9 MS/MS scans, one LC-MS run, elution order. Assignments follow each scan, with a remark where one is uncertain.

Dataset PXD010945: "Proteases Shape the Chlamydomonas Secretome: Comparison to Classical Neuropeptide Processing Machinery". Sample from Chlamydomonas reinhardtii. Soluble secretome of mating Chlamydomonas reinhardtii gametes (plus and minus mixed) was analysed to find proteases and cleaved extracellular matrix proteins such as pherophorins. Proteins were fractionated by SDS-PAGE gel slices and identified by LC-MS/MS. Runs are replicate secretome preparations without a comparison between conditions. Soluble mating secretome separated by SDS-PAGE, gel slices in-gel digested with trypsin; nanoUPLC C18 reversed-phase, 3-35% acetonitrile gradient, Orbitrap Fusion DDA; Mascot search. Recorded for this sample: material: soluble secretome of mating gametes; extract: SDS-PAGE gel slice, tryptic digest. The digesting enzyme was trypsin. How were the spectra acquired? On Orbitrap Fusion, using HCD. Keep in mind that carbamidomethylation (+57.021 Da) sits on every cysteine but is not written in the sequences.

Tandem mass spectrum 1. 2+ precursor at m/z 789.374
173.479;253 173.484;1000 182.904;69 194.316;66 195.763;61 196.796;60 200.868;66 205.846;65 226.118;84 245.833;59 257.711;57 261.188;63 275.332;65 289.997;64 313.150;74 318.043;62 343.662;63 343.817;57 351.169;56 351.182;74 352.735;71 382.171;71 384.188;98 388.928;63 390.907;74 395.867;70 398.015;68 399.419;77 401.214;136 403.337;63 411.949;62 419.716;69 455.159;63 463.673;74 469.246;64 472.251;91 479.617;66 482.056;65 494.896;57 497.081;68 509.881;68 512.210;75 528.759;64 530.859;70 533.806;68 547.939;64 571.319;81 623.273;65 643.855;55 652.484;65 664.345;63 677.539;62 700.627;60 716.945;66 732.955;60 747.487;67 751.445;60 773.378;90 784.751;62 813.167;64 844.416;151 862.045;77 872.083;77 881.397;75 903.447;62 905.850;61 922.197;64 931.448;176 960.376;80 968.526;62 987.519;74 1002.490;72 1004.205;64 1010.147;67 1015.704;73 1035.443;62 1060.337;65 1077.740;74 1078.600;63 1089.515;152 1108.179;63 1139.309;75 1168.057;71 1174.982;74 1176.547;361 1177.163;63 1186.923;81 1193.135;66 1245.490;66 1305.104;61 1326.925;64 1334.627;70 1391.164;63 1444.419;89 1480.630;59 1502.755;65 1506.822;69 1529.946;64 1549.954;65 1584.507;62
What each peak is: no ion series assigned
First choice: not identified

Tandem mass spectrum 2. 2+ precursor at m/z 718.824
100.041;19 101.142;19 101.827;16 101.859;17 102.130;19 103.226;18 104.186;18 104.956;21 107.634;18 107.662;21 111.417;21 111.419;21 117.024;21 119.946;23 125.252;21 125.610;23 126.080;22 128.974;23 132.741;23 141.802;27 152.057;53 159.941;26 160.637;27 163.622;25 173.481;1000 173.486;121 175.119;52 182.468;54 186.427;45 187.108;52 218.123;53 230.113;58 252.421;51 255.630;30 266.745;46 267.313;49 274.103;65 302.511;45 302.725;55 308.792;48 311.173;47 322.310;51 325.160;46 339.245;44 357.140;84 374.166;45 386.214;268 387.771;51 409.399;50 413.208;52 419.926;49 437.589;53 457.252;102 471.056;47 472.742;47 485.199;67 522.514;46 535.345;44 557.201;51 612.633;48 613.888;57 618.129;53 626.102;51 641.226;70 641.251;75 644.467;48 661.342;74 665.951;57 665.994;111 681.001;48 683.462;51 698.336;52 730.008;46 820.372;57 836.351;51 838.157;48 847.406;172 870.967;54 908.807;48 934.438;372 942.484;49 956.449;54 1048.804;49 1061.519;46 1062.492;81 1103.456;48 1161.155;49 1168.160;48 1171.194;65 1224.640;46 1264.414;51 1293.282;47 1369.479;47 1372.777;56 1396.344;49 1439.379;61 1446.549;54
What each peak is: no ion series assigned
First choice: unknown

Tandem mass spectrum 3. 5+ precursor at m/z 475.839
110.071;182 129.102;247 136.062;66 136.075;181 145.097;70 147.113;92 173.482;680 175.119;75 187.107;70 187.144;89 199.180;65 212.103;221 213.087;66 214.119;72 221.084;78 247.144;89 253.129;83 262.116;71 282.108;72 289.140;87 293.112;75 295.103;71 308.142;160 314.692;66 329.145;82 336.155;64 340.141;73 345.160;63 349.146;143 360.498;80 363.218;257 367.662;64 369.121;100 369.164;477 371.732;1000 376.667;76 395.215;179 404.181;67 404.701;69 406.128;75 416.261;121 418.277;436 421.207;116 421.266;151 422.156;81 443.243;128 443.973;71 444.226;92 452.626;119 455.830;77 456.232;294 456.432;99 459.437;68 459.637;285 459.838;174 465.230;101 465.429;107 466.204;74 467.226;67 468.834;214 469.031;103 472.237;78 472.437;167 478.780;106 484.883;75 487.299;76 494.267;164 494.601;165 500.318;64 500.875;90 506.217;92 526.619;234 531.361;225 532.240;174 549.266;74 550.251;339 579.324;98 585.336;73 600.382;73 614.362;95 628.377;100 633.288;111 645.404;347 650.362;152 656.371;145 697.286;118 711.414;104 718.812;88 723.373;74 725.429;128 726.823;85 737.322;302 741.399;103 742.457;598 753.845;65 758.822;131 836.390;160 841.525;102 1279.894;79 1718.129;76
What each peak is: no ion series assigned
First choice: no reliable match

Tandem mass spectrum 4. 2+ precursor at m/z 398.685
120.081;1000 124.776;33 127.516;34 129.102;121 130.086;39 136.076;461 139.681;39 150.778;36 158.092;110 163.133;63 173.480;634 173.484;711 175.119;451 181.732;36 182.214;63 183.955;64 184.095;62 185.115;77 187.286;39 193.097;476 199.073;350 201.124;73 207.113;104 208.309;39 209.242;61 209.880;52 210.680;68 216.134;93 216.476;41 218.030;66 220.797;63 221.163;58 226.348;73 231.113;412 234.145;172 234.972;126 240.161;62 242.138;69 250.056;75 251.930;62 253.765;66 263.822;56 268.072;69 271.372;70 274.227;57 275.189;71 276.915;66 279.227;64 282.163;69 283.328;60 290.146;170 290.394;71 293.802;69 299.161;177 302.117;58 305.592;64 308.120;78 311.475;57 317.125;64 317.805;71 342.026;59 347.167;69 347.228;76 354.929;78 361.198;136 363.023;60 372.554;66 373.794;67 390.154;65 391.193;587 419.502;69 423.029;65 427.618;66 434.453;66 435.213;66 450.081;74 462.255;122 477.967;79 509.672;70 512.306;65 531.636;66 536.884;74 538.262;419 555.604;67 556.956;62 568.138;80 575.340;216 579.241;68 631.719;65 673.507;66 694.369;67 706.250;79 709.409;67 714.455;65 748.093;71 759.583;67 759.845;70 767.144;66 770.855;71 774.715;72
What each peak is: no ion series assigned
First choice: no confident match

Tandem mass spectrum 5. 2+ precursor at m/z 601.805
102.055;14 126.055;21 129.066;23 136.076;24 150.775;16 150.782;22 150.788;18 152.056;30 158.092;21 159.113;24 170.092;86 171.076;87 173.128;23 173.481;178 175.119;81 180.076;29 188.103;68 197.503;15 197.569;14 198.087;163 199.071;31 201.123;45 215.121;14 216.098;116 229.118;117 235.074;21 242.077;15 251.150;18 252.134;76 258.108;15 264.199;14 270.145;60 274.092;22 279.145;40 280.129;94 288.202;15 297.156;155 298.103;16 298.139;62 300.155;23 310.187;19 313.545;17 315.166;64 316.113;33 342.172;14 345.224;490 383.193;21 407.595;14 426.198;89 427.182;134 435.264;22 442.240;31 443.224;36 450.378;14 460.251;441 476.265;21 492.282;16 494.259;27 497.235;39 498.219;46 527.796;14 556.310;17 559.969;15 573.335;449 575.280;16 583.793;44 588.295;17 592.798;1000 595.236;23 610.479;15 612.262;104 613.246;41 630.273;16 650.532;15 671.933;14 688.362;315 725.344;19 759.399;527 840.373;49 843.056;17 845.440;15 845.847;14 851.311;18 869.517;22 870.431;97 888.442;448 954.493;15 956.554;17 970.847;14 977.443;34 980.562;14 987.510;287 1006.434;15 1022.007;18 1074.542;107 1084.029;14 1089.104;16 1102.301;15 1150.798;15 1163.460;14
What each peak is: no ion series assigned
First choice: not identified

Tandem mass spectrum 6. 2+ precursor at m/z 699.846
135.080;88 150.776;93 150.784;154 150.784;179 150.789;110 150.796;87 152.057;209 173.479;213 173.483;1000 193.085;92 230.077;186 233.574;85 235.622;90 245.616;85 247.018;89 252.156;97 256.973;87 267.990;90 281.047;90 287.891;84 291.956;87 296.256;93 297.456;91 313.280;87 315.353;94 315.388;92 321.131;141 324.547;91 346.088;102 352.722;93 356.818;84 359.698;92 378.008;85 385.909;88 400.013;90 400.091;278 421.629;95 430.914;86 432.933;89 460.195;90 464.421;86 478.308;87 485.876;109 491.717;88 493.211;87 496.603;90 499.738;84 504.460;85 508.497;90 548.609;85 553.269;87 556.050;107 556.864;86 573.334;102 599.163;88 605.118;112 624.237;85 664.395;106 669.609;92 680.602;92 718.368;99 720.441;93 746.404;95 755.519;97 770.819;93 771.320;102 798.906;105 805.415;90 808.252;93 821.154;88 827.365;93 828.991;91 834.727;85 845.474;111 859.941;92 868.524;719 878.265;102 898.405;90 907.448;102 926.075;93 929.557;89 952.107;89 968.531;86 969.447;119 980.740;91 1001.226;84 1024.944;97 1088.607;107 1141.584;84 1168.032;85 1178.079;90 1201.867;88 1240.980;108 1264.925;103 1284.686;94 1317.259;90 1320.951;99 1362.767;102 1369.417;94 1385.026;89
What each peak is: 460.20 = b5; 1141.58 = y12
First choice: GEAMAPGPLAGGGWK 45% or anything else 55%

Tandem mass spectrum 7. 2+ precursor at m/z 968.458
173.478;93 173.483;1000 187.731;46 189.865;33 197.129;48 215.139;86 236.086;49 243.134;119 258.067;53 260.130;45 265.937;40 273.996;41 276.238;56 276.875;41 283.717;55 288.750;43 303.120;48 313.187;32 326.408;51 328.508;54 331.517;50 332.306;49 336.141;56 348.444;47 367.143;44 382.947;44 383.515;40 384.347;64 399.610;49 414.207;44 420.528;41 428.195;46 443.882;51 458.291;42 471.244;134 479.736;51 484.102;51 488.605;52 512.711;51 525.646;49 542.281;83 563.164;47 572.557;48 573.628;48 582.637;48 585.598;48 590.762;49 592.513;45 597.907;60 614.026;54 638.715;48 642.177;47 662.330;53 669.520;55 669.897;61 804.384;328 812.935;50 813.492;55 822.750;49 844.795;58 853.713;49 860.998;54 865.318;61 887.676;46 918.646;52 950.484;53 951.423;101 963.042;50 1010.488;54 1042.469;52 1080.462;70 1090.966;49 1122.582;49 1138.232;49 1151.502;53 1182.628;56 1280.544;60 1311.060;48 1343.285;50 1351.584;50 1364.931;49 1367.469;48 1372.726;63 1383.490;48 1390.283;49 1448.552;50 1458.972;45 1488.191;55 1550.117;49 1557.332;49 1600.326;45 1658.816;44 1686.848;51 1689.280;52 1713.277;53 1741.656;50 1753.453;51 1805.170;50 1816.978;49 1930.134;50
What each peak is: no ion series assigned
First choice: no confident match
Part of the spectrum fits: LEIDLAEAEM[Oxidation]PGLMACR/2 at m/z 967.95, with 243.13 = b2; 471.24 = b4; 804.38 = y7; 951.42 = y8; 1080.46 = y9; 1151.50 = y10; 1280.54 = y11; 1351.58 = y12

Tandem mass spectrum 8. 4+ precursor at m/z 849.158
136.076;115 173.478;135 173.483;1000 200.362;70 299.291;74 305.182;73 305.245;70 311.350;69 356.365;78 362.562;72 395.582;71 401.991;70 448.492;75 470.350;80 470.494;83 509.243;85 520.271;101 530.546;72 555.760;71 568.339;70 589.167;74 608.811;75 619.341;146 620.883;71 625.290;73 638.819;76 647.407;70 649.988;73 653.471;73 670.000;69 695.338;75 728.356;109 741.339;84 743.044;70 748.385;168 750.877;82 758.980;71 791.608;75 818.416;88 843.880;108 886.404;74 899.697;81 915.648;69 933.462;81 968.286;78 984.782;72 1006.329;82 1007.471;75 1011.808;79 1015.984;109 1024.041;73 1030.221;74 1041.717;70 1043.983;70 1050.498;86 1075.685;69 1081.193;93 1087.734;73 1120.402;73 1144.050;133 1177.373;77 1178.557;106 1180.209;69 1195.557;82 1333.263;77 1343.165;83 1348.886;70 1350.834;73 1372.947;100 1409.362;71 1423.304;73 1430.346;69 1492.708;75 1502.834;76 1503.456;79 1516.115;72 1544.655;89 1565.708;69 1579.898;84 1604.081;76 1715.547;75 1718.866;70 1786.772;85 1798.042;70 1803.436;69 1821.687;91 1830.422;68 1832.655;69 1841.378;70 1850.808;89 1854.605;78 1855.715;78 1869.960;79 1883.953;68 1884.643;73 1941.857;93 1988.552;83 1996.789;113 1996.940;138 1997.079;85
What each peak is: no ion series assigned
First choice: no reliable match
Part of the spectrum fits: KDIENQYETQITQIEHEVSSSGQEVQSSAK/4 at m/z 848.91, with 305.18 = y3; 520.27 = y5; 619.34 = y6; 728.36 = b6; 748.39 = y7; 933.46 = y9

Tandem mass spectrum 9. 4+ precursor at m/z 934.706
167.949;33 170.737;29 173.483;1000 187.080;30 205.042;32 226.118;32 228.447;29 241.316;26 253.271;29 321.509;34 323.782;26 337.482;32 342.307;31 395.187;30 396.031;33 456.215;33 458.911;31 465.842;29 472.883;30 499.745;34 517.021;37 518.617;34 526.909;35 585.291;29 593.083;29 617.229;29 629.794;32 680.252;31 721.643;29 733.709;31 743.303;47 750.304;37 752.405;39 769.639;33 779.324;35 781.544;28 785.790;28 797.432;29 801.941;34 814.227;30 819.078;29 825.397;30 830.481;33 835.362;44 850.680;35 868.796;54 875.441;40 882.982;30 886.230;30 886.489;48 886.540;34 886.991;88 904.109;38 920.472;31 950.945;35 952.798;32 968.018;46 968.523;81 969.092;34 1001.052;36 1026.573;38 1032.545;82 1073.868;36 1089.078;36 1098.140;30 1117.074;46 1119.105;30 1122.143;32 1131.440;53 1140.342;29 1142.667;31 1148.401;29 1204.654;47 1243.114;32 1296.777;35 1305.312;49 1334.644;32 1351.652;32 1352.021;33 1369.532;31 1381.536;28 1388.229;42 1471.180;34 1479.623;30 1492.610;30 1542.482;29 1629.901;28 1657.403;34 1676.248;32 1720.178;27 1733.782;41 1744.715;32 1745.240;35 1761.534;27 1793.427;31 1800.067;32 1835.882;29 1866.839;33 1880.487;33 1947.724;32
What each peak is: no ion series assigned
First choice: none found